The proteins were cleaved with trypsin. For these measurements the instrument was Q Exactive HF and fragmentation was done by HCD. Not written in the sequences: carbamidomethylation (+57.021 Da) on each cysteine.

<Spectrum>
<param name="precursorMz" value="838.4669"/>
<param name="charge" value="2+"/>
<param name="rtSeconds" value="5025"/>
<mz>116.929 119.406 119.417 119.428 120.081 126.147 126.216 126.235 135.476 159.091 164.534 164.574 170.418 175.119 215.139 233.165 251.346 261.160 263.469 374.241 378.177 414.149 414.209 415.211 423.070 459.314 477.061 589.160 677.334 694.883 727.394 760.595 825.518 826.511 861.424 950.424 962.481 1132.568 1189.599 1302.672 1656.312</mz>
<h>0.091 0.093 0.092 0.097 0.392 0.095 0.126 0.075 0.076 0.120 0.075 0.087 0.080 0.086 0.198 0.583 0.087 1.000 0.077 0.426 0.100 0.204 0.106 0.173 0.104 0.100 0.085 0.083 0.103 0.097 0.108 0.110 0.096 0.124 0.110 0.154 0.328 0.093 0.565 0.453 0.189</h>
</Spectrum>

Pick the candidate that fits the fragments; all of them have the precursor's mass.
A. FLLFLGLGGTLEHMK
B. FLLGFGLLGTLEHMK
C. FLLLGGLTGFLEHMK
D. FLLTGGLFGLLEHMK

Selected: C, FLLLGGLTGFLEHMK. The number of matched b and y ions is 4 for A, 4 for B, 8 for C and 4 for D.

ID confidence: confident, 99%
Assignments: imm(F) (120.081); int. LT (215.139); a2 (233.165); b2 (261.160); b3 (374.241); y3 (415.211); y7 (861.424); y8 (962.481); y10 (1132.568); y11 (1189.599); y12 (1302.672)